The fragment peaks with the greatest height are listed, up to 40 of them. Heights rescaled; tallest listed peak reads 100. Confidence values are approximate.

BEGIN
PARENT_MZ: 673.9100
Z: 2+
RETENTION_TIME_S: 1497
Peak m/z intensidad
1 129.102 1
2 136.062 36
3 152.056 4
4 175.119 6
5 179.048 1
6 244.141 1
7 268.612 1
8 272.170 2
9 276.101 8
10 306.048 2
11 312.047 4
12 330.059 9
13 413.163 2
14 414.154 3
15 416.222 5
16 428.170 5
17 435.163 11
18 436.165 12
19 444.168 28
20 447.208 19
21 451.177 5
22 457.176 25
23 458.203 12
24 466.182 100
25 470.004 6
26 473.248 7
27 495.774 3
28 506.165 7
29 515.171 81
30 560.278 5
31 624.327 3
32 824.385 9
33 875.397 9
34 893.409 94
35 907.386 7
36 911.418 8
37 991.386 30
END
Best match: RRHSSILKPPR (0.90)
Modified residues: none; Elemental formula: C58H103N23O14; Calculated mass: 1345.8055 Da; Share of listed intensity explained: 2%; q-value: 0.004; Species: Homo sapiens; Measured neutral mass: 1345.805 Da; Residues the ladder does not order: R1-S5, I6-P9
Annotation:
175.119  y(1)+
624.327  b(5)+
272.170  y(2)+

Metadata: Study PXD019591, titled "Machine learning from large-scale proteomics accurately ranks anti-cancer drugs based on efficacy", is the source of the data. Taxonomy: Homo sapiens. Protease used: trypsin. The measurements were made on Q Exactive Plus.